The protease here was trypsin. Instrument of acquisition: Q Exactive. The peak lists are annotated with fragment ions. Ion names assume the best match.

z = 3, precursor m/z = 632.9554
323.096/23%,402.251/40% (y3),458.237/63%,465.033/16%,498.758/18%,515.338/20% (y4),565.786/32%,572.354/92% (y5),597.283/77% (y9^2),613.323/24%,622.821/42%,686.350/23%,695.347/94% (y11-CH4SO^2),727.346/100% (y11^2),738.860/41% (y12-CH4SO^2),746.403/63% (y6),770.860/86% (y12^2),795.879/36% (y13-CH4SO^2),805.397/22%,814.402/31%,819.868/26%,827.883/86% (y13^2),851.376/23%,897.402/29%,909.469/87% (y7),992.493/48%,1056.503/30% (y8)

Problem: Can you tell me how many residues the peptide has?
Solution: Residues: 15.

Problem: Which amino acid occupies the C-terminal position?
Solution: R, arginine.

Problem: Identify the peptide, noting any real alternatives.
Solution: NQNSPYHM[Oxidation]YC[Propionamide]GIVQR
Confidence: 90%